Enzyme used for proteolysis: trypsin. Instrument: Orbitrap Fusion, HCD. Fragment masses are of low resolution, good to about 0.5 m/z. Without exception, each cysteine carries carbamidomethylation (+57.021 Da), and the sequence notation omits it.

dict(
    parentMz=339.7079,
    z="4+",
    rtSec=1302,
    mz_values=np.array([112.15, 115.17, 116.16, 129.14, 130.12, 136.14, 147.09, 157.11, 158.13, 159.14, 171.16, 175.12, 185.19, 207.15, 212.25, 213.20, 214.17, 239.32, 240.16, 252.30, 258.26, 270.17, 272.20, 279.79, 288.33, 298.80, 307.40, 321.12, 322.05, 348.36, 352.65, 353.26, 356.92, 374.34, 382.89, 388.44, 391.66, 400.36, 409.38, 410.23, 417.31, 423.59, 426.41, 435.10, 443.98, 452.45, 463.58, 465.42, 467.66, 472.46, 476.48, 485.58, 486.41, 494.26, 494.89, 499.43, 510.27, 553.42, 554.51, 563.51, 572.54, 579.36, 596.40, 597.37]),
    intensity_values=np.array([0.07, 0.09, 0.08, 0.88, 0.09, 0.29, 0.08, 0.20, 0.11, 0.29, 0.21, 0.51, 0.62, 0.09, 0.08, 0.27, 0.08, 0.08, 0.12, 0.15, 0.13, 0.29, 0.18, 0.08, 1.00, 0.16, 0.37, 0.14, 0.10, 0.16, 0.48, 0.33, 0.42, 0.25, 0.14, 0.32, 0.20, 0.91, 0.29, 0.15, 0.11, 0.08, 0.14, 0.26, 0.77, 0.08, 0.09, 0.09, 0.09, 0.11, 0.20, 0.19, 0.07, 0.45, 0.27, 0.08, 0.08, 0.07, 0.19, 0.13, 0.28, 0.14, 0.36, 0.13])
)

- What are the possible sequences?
  #1 VIGVTSSVGRKPR: 99%

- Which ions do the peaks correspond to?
  175.12 -> y1, 272.20 -> y2, 307.40 -> y5 2+, 356.92 -> y6 2+, 443.98 -> y8 2+, 494.26 -> y9 2+, 572.54 -> y11 2+, 213.20 -> b2, 270.17 -> b3, 452.45 -> b5-H2O, 185.19 -> a2, 400.36 -> y3 or y7 2+